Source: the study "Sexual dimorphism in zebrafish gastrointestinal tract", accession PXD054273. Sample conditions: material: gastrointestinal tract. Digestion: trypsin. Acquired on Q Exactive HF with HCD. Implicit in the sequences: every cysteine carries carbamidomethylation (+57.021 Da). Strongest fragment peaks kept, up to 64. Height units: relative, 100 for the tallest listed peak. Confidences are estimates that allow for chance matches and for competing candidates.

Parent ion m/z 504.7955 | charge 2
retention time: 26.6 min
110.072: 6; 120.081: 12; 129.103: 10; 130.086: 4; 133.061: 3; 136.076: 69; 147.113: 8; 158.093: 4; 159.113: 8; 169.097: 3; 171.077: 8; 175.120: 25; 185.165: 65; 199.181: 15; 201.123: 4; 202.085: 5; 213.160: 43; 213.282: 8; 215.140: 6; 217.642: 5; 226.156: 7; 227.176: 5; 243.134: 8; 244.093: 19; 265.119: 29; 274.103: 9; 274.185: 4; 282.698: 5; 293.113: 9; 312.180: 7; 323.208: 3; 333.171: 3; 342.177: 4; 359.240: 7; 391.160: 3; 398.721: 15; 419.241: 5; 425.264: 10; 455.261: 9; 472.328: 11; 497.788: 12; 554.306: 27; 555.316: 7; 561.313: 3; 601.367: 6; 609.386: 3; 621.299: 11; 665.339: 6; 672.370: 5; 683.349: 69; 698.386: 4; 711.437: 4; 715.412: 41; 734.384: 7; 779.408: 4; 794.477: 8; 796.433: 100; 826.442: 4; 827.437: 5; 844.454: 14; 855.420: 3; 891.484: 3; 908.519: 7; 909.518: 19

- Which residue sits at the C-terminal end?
  Arginine, i.e. R.

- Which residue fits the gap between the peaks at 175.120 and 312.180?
  With a residue mass of 137.059, histidine (H) matches the gap of 137.060.

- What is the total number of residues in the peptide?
  The peptide has 8 residues.

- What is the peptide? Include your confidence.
  VLIEELHR (firm, 99%)

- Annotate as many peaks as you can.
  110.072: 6 [imm H]; 120.081: 12 [none]; 129.103: 10 [none]; 130.086: 4 [none]; 133.061: 3 [none]; 136.076: 69 [none]; 147.113: 8 [none]; 158.093: 4 [y1-NH3+]; 159.113: 8 [none]; 169.097: 3 [none]; 171.077: 8 [none]; 175.120: 25 [y1+]; 185.165: 65 [a2+]; 199.181: 15 [LI-CO internal]; 201.123: 4 [none]; 202.085: 5 [none]; 213.160: 43 [b2+]; 213.282: 8 [none]; 215.140: 6 [IE-CO internal]; 217.642: 5 [none]; 226.156: 7 [none]; 227.176: 5 [LI internal]; 243.134: 8 [IE internal]; 244.093: 19 [none]; 265.119: 29 [none]; 274.103: 9 [none]; 274.185: 4 [none]; 282.698: 5 [none]; 293.113: 9 [none]; 312.180: 7 [y2+]; 323.208: 3 [none]; 333.171: 3 [y5-H2O++]; 342.177: 4 [y5++]; 359.240: 7 [none]; 391.160: 3 [none]; 398.721: 15 [y6++]; 419.241: 5 [none]; 425.264: 10 [y3+]; 455.261: 9 [y7++]; 472.328: 11 [none]; 497.788: 12 [none]; 554.306: 27 [y4+]; 555.316: 7 [none]; 561.313: 3 [none]; 601.367: 6 [none]; 609.386: 3 [none]; 621.299: 11 [none]; 665.339: 6 [y5-H2O+]; 672.370: 5 [none]; 683.349: 69 [y5+]; 698.386: 4 [none]; 711.437: 4 [none]; 715.412: 41 [none]; 734.384: 7 [none]; 779.408: 4 [y6-NH3+]; 794.477: 8 [none]; 796.433: 100 [y6+]; 826.442: 4 [none]; 827.437: 5 [none]; 844.454: 14 [none]; 855.420: 3 [none]; 891.484: 3 [none]; 908.519: 7 [none]; 909.518: 19 [y7+]

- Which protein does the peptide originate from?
  UDP-glucuronosyltransferase (ugt5a1, A0A8M1N8A6), residues 39 to 46.

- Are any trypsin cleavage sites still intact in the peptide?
  Missed cleavages: none.